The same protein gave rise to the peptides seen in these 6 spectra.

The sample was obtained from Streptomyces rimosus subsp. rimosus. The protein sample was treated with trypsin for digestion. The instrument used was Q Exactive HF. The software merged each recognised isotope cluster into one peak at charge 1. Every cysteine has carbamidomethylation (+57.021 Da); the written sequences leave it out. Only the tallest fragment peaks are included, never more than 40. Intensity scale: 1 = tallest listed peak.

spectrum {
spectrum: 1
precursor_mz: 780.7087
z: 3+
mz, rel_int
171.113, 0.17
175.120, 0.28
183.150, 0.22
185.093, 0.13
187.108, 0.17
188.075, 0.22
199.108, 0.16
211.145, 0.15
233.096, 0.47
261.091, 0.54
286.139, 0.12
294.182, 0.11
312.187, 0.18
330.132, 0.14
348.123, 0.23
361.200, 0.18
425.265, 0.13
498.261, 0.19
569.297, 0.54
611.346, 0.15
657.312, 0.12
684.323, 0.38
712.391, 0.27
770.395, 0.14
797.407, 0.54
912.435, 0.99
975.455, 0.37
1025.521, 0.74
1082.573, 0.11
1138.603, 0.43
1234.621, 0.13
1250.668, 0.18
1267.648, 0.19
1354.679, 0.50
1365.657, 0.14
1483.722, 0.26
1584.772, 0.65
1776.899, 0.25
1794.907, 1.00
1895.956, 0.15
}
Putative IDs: {"MESPTPLTESELLDLDAHWR": "high"}
Interpreted peaks: 171.113 [PT-CO internal], 175.120 [y1], 183.150 [PL-CO internal], 185.093 [SP internal], 199.108 [PT internal], 211.145 [PL internal], 233.096 [a2], 261.091 [b2], 286.139 [SPT internal], 348.123 [b3], 361.200 [y2], 498.261 [y3], 569.297 [y4], 657.312 [PLTESE internal], 684.323 [y5], 797.407 [y6], 912.435 [y7], 1025.521 [y8], 1138.603 [y9], 1267.648 [y10], 1354.679 [y11], 1483.722 [y12], 1584.772 [y13], 1776.899 [y15-H2O], 1794.907 [y15], 1895.956 [y16]

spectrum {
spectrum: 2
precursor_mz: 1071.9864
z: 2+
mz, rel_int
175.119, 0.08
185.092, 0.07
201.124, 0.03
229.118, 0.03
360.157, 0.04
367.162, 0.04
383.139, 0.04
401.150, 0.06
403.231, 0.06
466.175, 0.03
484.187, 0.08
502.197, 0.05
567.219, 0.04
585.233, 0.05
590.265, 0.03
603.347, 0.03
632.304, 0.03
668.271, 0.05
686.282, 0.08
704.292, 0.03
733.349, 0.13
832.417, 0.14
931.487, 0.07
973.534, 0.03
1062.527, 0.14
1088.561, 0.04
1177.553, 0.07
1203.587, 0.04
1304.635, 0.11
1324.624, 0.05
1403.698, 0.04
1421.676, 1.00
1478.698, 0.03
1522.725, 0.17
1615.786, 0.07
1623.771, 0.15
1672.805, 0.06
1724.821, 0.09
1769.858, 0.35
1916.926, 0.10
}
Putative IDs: {"EMGTTTTPFDMVVTNDLDR": "high"}
Interpreted peaks: 175.119 [y1], 201.124 [VT internal], 229.118 [DL internal], 360.157 [PFD internal], 401.150 [b4-H2O], 403.231 [y3], 502.197 [b5-H2O], 590.265 [PFDMV internal], 632.304 [y5], 704.292 [b7-H2O], 733.349 [y6], 832.417 [y7], 931.487 [y8], 1062.527 [y9], 1177.553 [y10], 1324.624 [y11], 1421.676 [y12], 1522.725 [y13], 1623.771 [y14], 1724.821 [y15]

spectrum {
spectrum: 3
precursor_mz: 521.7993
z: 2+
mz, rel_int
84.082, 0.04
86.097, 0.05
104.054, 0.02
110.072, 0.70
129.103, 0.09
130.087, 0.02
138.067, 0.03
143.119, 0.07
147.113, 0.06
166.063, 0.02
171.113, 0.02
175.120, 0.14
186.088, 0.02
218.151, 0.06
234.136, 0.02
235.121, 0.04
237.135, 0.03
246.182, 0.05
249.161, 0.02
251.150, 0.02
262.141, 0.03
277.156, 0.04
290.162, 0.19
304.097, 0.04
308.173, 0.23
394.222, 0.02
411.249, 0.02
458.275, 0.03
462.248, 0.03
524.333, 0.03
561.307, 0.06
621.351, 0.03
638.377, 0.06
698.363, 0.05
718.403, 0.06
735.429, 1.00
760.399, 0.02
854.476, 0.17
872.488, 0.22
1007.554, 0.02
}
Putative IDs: {"AVHPNLHVR": "high"}
Interpreted peaks: 86.097 [imm. L/I], 110.072 [imm. H], 143.119 [a2], 171.113 [b2], 175.120 [y1], 235.121 [HP internal], 237.135 [VH internal], 251.150 [LH internal], 290.162 [b3-H2O], 308.173 [b3], 394.222 [y3-NH3], 411.249 [y3], 462.248 [HPNL internal], 524.333 [y4], 621.351 [y5-NH3], 638.377 [y5], 718.403 [y6-NH3], 735.429 [y6], 872.488 [y7]

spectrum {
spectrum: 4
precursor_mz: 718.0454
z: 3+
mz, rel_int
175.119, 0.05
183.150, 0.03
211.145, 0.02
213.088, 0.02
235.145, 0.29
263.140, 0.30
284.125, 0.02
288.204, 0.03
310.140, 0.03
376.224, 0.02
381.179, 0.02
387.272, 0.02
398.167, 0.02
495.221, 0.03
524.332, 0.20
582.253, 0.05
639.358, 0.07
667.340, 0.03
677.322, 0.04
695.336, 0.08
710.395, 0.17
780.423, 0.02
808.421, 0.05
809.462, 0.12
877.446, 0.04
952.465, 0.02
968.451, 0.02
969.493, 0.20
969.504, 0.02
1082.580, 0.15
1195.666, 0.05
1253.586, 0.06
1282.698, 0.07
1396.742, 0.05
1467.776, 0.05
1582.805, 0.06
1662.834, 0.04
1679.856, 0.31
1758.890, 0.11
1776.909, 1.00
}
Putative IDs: {"VYLPPDANSLLCVADHVLR": "high"}
Interpreted peaks: 175.119 [y1], 183.150 [LP-CO internal], 211.145 [LP internal], 213.088 [PD internal], 235.145 [a2], 263.140 [b2], 284.125 [PDA internal], 288.204 [y2], 310.140 [PPD internal], 376.224 [b3], 381.179 [PPDA internal], 387.272 [y3], 398.167 [PDAN internal], 495.221 [PPDAN internal], 524.332 [y4], 582.253 [PPDANS internal], 639.358 [y5], 667.340 [b6-H2O], 710.395 [y6], 809.462 [y7], 952.465 [y8-NH3], 969.493 [y8], 1082.580 [y9], 1195.666 [y10], 1282.698 [y11], 1396.742 [y12], 1467.776 [y13], 1582.805 [y14], 1662.834 [y15-NH3], 1679.856 [y15], 1758.890 [y16-H2O], 1776.909 [y16]

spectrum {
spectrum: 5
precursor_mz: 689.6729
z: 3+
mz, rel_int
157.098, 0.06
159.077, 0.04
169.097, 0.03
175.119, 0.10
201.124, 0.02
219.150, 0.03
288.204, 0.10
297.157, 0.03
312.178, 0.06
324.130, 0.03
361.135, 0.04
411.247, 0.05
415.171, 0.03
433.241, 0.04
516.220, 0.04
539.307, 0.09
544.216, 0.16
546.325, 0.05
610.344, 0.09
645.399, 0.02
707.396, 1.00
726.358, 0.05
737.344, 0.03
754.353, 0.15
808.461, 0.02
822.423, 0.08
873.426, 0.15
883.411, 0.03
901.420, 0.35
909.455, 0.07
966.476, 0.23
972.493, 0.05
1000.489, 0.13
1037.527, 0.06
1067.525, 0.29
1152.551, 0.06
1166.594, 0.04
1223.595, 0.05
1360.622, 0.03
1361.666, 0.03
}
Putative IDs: {"GYGHEPLFVTGSDPAQVHR": "high"}
Interpreted peaks: 159.077 [TG internal], 169.097 [PA internal], 175.119 [y1], 201.124 [VT internal], 297.157 [PAQ internal], 312.178 [y2], 324.130 [GHE internal], 361.135 [TGSD internal], 411.247 [y3], 415.171 [b4], 516.220 [a5], 539.307 [y4], 544.216 [b5], 610.344 [y5], 707.396 [y6], 726.358 [a7], 754.353 [b7], 822.423 [y7], 873.426 [a8], 883.411 [b8-H2O], 901.420 [b8], 909.455 [y8], 966.476 [y9], 972.493 [a9], 1000.489 [b9], 1067.525 [y10], 1166.594 [y11], 1360.622 [b13]

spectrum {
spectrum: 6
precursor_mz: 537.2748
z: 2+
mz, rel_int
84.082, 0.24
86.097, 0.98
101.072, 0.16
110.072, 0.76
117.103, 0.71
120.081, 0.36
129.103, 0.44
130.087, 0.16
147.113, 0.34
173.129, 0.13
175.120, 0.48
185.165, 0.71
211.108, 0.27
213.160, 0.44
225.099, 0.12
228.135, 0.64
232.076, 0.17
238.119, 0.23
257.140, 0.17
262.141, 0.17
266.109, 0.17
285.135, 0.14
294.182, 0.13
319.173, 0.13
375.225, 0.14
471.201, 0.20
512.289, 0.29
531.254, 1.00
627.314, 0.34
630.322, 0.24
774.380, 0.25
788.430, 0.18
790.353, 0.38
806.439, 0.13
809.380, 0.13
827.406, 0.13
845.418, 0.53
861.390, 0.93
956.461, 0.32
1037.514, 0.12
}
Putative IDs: {"VLACVPSGDR": "high"}
Interpreted peaks: 86.097 [imm. L/I], 175.120 [y1], 185.165 [a2], 213.160 [b2], 232.076 [AC internal], 531.254 [y5], 630.322 [y6], 790.353 [y7], 861.390 [y8], 956.461 [y9-H2O]

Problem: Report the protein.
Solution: Probable phosphoketolase (xfp, A0ABY3YVD1).

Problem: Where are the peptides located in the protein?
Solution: MESPTPLTESELLDLDAHWR (1-20), GYGHEPLFVTGSDPAQVHR (229-247), VLACVPSGDR (347-356), VYLPPDANSLLCVADHVLR (555-573), AVHPNLHVR (706-714), EMGTTTTPFDMVVTNDLDR (718-736).

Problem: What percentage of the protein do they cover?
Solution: In residues: 96 of 792, or 12%.